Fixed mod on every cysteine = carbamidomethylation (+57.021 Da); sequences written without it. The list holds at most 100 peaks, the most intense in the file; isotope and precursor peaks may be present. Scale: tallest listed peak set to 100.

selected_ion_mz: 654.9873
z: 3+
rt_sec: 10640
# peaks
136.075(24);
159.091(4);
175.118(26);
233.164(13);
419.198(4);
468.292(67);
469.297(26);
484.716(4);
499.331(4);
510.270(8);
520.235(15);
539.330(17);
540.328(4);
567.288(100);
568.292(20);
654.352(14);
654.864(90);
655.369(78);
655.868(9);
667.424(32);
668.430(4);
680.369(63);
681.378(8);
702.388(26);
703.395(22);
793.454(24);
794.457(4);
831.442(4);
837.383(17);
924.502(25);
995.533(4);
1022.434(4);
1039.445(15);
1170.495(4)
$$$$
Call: QHLSNEQMAMLIGTSFR, almost certain
Mods: none; Molecular formula: C83H135N25O26S2; Calculated monoisotopic mass: 1961.9452 Da; Error: -2.6 ppm; Intensity explained: 44%; Bonds covered: 8 of 16; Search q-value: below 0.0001; Protein match: Serine/threonine protein kinase (PP_1738, Q88M37); Location: 275-291; Neutral mass: 1961.940 Da; Order not fixed by the main ion series: Q1-Q7, T14-F16
Interpreted peaks:
- y1, 175.118
- y4, 510.270
- y5, 567.288
- y6, 680.369
- y7, 793.454
- y8, 924.502
- y9, 995.533
- b7, 837.383
- b7++, 419.198
- b8++, 484.716
- b9, 1039.445
- b9++, 520.235
- b10, 1170.495
- b9-NH3, 1022.434
- y5 iso1, 568.292
- y6 iso1, 681.378
- y7 iso1, 794.457

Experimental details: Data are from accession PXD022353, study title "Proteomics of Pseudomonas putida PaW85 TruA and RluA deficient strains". Sample species: Pseudomonas putida KT2440. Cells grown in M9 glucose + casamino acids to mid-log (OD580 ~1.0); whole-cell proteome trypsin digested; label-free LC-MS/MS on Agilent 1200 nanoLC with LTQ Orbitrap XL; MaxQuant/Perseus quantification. Conditions of this sample: strain: PaW85 (KT2440 isogenic); material: whole cells; genotype: truA deletion; medium: M9 glucose + casamino acids; time: mid-log phase. Digestion enzyme: trypsin. Mass spectrometer used: LTQ Orbitrap XL.